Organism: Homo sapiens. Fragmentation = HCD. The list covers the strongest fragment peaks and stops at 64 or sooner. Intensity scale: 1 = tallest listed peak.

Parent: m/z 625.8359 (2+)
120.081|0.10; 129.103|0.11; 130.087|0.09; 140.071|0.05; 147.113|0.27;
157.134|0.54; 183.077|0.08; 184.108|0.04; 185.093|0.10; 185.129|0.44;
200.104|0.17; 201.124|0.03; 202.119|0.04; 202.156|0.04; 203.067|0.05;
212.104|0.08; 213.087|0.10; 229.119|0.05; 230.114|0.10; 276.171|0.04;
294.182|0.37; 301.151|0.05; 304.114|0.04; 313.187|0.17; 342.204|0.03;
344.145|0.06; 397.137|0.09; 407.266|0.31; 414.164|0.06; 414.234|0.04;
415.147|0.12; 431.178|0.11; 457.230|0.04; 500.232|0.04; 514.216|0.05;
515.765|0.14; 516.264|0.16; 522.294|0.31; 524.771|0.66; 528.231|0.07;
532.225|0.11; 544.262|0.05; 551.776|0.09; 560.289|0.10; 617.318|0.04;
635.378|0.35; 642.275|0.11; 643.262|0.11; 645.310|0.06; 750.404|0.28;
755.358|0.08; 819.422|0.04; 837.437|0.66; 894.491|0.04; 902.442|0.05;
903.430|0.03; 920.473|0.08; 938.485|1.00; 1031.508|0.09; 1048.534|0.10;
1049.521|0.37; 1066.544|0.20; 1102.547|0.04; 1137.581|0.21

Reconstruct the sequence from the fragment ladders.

The neutral mass calculated from the precursor m/z 625.8359 and charge 2+ is 1249.657 Da.

The y series is read from the C-terminus and starts from water plus a proton (19.018):
y1 147.113: +128.095 = K
y2 294.182: +147.069 = F
y3 407.266: +113.084 = L/I
y4 522.294: +115.028 = D
y5 635.378: +113.084 = L/I
y6 750.404: +115.026 = D
y7 837.437: +87.033 = S
y8 938.485: +101.048 = T
y9 1066.544: +128.059 = Q
y10 1137.581: +71.037 = A
Step from the final y ion to the whole peptide (MH+): 113.08 = L/I

From the N-terminus, the b series, with one proton (1.007) as its origin:
b2 185.129: +184.122 = a mass that would fit A + L/I
b3 313.187: +128.058 = Q
b4 414.234: +101.047 = T

LAQTSDLDLFK matches; calculated mass 1249.655 Da. The steps do not tell L from I, so the letters chosen there are not shown by the ladders.

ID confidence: 0.99
Fragment assignments:
- y1, 147.113
- y2, 294.182
- y3, 407.266
- y4, 522.294
- y5, 635.378
- y6, 750.404
- y7, 837.437
- y8, 938.485
- y9, 1066.544
- y10, 1137.581
- b2, 185.129
- b3, 313.187
- b4, 414.234
- y1-H2O, 129.103
- y1-NH3, 130.087
- y2-H2O, 276.171
- y7-H2O, 819.422
- y8-H2O, 920.473
- y9-H2O, 1048.534
- y9-NH3, 1049.521
- y9-H2O 2+, 524.771
- y10-H2O 2+, 560.289
- a2, 157.134
- precursor-NH3 2+, 617.318
- int(AQ), 200.104
- int(DL-CO), 201.124
- int(QT-CO), 202.119
- int(SD), 203.067
- int(QT-H2O), 212.104
- int(DL), 229.119
- int(QT), 230.114
- int(AQT), 301.151
- int(TSD), 304.114
- int(LDL), 342.204
- int(DLD), 344.145
- int(SDLD), 431.178
- int(DLDL), 457.230
- immonium F, 120.081